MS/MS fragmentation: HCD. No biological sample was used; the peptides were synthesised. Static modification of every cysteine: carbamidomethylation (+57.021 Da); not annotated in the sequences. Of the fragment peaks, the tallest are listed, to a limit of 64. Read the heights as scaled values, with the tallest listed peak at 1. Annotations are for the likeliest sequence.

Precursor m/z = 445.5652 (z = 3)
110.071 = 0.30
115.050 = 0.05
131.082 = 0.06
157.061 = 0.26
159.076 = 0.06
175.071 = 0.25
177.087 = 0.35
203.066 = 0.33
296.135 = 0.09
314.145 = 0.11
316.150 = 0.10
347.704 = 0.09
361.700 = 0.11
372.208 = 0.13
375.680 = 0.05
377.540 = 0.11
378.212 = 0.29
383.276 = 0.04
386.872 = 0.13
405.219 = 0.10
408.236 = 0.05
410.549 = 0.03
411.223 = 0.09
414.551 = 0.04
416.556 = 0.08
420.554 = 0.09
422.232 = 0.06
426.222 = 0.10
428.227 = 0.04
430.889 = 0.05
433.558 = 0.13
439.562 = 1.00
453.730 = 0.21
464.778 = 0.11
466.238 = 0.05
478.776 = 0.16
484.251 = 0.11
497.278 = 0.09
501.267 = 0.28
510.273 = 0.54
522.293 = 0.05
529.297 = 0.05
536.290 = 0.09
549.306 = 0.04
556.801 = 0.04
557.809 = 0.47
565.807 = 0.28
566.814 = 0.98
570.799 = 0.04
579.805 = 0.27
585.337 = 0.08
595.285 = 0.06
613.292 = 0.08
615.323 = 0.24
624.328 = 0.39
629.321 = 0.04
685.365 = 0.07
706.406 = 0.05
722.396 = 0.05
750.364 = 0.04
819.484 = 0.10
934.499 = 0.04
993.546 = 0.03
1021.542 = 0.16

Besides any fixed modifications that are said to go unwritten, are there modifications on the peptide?
No reportable modification.

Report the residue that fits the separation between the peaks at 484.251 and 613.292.
The interval measures 129.041 and matches glutamate (E), residue mass 129.043.

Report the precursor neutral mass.
Computed: 1333.674 Da. Method: (m/z − 1.00728) × 3.

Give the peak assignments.
177.087 (y2 +TG) | 314.145 (y3 +H) | 484.251 (y5 +GI) | 613.292 (y6 +E) | 375.680 (y7^2+ +H) | 453.730 (y8^2+ +R) | 510.273 (y9^2+ +I) | 566.814 (y10^2+ +L) | 378.212 (y10^3+) | 624.328 (y11^2+ +D) | 416.556 (y11^3+) | 203.066 (b2 +SD) | 316.150 (b3 +L) | 585.337 (b5 +IR) | 722.396 (b6 +H) | 361.700 (b6^2+) | 426.222 (b7^2+ +E) | 1021.542 (b9 +GI) | 579.805 (b10^2+ +H) | 159.076 (y2-18) | 296.135 (y3-18) | 466.238 (y5-18) | 595.285 (y6-18) | 501.267 (y9-18^2+) | 557.809 (y10-18^2+) | 615.323 (y11-18^2+) | 411.223 (b4-18) | 570.799 (b10-18^2+) | 175.071 (a2) | 993.546 (a9) | 439.562 (prec-18^3+) | 383.276 (internal-LIR) | 536.290 (internal-IRHE) | 110.071 (Imm-H)

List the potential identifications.
SDLIRHEGIHTG [secure]